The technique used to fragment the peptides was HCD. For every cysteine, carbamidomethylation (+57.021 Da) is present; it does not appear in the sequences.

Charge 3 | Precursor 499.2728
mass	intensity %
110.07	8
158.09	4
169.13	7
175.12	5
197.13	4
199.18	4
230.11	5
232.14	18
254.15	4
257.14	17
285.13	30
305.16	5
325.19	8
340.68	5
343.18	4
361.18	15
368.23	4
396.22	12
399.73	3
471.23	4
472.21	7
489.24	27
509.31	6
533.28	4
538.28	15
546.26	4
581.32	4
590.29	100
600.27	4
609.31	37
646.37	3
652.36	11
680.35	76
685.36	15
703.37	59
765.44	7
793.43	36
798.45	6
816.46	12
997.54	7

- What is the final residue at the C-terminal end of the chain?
  Arginine [R].

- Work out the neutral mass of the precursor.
  It comes to 1494.797 Da, via (m/z − 1.00728) × 3.

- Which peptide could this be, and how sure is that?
  HFPVGAALLTQEGR (prob. 99%)

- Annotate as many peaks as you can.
  110.07 [H immonium]; 158.09 [y1-NH3]; 169.13 [internal PV-CO]; 175.12 [y1]; 197.13 [internal PV]; 230.11 [internal TQ]; 232.14 [y2]; 254.15 [internal PVG]; 257.14 [a2]; 285.13 [b2]; 305.16 [b6 2+]; 325.19 [internal PVGA]; 340.68 [b7 2+]; 343.18 [y6-H2O 2+]; 361.18 [y3]; 396.22 [internal PVGAA]; 399.73 [y7-H2O 2+]; 471.23 [y4-H2O]; 472.21 [y4-NH3]; 489.24 [y4]; 509.31 [internal PVGAAL]; 538.28 [b5]; 581.32 [a6]; 590.29 [y5]; 609.31 [b6]; 652.36 [a7]; 680.35 [b7]; 685.36 [y6-H2O]; 703.37 [y6]; 765.44 [a8]; 793.43 [b8]; 798.45 [y7-H2O]; 816.46 [y7]; 997.54 [y10-H2O]

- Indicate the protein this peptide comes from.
  Cytidine deaminase (CDA, P32320), residues 35 to 48.

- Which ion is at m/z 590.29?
  Identity of m/z 590.29: y5 - the last 5 residues (TQEGR), charge 1+.